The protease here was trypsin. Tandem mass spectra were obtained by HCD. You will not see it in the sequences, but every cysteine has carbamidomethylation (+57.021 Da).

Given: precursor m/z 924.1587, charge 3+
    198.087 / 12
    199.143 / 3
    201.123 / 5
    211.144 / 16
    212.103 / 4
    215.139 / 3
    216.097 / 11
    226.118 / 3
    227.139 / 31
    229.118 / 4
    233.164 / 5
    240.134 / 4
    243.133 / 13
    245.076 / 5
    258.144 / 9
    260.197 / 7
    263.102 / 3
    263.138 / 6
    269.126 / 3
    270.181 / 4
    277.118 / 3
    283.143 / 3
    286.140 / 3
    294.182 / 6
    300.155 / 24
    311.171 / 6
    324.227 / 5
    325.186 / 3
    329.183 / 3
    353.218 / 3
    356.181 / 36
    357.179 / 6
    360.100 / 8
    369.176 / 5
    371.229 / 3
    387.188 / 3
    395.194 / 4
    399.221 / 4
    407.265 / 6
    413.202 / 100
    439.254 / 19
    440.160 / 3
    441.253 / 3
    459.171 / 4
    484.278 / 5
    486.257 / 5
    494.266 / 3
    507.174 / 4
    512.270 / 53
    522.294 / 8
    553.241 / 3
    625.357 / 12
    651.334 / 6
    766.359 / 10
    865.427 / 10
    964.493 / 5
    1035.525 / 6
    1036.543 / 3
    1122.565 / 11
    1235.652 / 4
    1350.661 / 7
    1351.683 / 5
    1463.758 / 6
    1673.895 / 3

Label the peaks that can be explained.
| m/z | ion |
|---|---|
| 199.143 | a2 |
| 201.123 | internal IS |
| 211.144 | internal PL |
| 212.103 | internal NP |
| 215.139 | internal LE-CO |
| 227.139 | b2 |
| 229.118 | internal LD |
| 240.134 | internal SAV-H2O |
| 243.133 | internal LE |
| 245.076 | internal DE |
| 258.144 | internal SAV |
| 260.197 | y2 |
| 263.102 | internal DF |
| 269.126 | internal GNP |
| 270.181 | internal GVL |
| 286.140 | internal EGV |
| 300.155 | internal LEG |
| 324.227 | internal PLL |
| 325.186 | internal NPL |
| 356.181 | b3 |
| 360.100 | internal DED |
| 371.229 | internal ISAV |
| 387.188 | internal DISA |
| 395.194 | b4-H2O |
| 399.221 | internal LEGV |
| 407.265 | y3 |
| 413.202 | b4 |
| 439.254 | internal PLLD |
| 459.171 | internal VDED |
| 484.278 | a5 |
| 507.174 | internal DEDF |
| 512.270 | b5 |
| 522.294 | y4 |
| 625.357 | b6 |
| 651.334 | y5 |
| 766.359 | y6 |
| 865.427 | y7 |
| 964.493 | y8 |
| 1035.525 | y9 |
| 1122.565 | y10 |
| 1235.652 | y11 |
| 1463.758 | y13 |
| 1673.895 | y15 |

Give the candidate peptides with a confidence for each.
1) [+42.0106]-ALEGVLLGMGNPLLDISAVVDEDFLK, probability 0.99

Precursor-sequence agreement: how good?
That is an error of +1.2 ppm, since the calculated m/z is 924.1576.

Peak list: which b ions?
b2, b3, b4, b5 and b6.